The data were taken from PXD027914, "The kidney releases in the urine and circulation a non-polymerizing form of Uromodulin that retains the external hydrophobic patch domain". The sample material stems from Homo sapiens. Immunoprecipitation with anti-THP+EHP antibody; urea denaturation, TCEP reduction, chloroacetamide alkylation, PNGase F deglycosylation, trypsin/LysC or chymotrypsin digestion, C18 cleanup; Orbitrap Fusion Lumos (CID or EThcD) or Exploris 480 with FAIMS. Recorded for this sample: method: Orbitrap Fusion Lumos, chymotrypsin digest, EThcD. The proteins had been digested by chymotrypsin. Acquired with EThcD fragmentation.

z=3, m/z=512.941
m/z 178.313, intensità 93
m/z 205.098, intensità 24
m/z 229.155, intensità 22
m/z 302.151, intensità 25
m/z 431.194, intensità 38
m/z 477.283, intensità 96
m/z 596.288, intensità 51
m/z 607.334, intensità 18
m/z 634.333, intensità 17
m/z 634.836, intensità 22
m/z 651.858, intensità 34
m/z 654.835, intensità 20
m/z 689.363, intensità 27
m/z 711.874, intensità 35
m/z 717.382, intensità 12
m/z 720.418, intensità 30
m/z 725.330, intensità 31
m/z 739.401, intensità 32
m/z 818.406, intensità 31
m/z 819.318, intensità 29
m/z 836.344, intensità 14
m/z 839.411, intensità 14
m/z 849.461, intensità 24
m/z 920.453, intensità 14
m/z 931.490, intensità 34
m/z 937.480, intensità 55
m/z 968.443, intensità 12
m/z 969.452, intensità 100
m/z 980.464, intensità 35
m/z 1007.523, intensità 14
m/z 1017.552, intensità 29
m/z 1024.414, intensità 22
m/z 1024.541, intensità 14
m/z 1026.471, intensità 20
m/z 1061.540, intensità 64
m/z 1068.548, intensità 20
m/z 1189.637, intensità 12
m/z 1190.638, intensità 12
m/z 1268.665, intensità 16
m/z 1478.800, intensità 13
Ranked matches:
* SFPKDPEIHLSGPL | very high
Theoretical neutral mass: 1535.7984 Da
Bonds covered: 11 of 13
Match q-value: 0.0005
Source protein: Vascular cell adhesion protein 1 (VCAM1, P19320)
Residues: 114-127
Protein's organism: Homo sapiens
Observed mass: 1535.801 Da
Residues the ladder does not order: D5-P6, L10-S11
Fragment annotation: y2 at 229.155, y12(2+) at 651.858, z6 at 607.334, z7 at 720.418, z8 at 849.461, z10 at 1061.540, z11 at 1189.637, z13(2+) at 717.382, b12(2+) at 654.835, c4 at 477.283, c6 at 689.363, c7 at 818.406, c8 at 931.490, c9 at 1068.548, c11 at 1268.665, c11(2+) at 634.836, c13(2+) at 711.874, z11+H at 1190.638